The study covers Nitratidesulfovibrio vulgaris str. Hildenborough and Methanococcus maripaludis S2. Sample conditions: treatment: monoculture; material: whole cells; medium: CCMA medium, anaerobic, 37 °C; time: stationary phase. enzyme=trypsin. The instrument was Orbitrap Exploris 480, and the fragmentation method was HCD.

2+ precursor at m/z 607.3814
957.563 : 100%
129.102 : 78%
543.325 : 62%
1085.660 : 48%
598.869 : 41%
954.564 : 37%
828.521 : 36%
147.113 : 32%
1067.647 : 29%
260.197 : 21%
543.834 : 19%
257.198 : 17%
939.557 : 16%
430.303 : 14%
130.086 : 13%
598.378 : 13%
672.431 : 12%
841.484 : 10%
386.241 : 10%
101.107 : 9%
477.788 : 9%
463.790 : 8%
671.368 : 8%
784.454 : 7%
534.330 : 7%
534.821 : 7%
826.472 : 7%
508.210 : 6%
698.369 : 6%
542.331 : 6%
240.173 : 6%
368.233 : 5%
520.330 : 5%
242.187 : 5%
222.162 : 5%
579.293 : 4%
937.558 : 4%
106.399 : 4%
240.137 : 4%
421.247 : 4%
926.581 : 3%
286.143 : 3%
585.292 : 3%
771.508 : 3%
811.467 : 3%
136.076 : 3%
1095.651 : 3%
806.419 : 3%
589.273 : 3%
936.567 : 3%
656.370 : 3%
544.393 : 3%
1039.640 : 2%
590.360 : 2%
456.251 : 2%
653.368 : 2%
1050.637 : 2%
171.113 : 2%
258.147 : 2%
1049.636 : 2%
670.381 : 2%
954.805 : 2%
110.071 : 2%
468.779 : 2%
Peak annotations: 147.113: y1 +K | 260.197: y2 +L | 430.303: y4 +GL | 672.431: y6 +EI | 828.521: y8 +GV | 957.563: y9 +E | 1085.660: y10 +K | 257.198: b2 +KK | 386.241: b3 +E | 542.331: b5 +GV | 671.368: b6 +E | 784.454: b7 +I | 841.484: b8 +G | 421.247: b8++ | 954.564: b9 +L | 477.788: b9++ | 1067.647: b10 +L | 534.330: b10++ | 129.102: y1-H2O | 130.086: y1-NH3 | 242.187: y2-H2O | 939.557: y9-H2O | 534.821: y10-NH3++ | 240.173: b2-NH3 | 368.233: b3-H2O | 653.368: b6-H2O | 468.779: b9-H2O++ | 1049.636: b10-H2O | 101.107: a1 | 598.378: precursor-H2O++ | 598.869: precursor-NH3++ | 171.113: int. IG | 240.137: int. KE-H2O | 258.147: int. KE | 1050.637: b10-H2O isotope
Peptide call: KKEGVEIGLLK
Probability correct: 99%
Modified residues: none
Precursor mass error: +3.4 ppm
Bonds covered: 9 of 10
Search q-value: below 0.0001
Source protein: Pyruvate synthase subunit PorA (porA, Q6LX47)
Protein positions: 286-296
Organism: Methanococcus maripaludis
Order taken from the database: G4-V5